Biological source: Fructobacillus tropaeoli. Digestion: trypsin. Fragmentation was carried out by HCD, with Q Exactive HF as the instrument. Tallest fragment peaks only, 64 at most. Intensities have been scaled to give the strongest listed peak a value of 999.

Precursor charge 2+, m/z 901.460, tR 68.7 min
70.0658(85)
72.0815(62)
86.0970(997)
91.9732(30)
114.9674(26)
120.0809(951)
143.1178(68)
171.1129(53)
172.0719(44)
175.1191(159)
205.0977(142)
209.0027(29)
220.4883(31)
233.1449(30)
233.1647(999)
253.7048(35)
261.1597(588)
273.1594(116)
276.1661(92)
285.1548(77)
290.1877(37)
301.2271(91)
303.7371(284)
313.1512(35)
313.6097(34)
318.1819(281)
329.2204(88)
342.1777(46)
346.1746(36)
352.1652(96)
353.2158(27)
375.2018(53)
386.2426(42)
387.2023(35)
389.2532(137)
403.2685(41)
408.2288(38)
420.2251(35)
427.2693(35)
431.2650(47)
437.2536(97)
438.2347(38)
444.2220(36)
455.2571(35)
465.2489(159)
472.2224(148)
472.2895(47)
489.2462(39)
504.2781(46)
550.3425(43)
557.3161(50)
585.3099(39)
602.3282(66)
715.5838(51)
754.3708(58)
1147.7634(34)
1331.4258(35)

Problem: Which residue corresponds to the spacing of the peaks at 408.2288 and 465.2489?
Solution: Taking the difference yields 57.0201, in agreement with glycine (G), residue mass 57.0215.

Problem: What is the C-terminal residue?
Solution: Arginine (R)

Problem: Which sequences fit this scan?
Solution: FIFGLGNIGESYDLTR
Confidence in the match: firm, 99%

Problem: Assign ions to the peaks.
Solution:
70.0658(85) [unassigned]
72.0815(62) [unassigned]
86.0970(997) [L/I immonium]
91.9732(30) [unassigned]
114.9674(26) [unassigned]
120.0809(951) [F immonium]
143.1178(68) [internal GL-CO]
171.1129(53) [internal GL]
172.0719(44) [internal GN]
175.1191(159) [y1+]
205.0977(142) [internal FG]
209.0027(29) [unassigned]
220.4883(31) [unassigned]
233.1449(30) [unassigned]
233.1647(999) [a2+]
253.7048(35) [unassigned]
261.1597(588) [b2+]
273.1594(116) [unassigned]
276.1661(92) [y2+]
285.1548(77) [internal LGN]
290.1877(37) [unassigned]
301.2271(91) [unassigned]
303.7371(284) [unassigned]
313.1512(35) [unassigned]
313.6097(34) [unassigned]
318.1819(281) [internal IFG]
329.2204(88) [unassigned]
342.1777(46) [internal GLGN]
346.1746(36) [unassigned]
352.1652(96) [unassigned]
353.2158(27) [unassigned]
375.2018(53) [internal FGLG]
386.2426(42) [unassigned]
387.2023(35) [unassigned]
389.2532(137) [y3+]
403.2685(41) [unassigned]
408.2288(38) [b3+]
420.2251(35) [unassigned]
427.2693(35) [unassigned]
431.2650(47) [internal IFGL]
437.2536(97) [a4+]
438.2347(38) [unassigned]
444.2220(36) [unassigned]
455.2571(35) [unassigned]
465.2489(159) [b4+]
472.2224(148) [unassigned]
472.2895(47) [unassigned]
489.2462(39) [unassigned]
504.2781(46) [y4+]
550.3425(43) [unassigned]
557.3161(50) [unassigned]
585.3099(39) [unassigned]
602.3282(66) [unassigned]
715.5838(51) [unassigned]
754.3708(58) [y6+]
1147.7634(34) [unassigned]
1331.4258(35) [unassigned]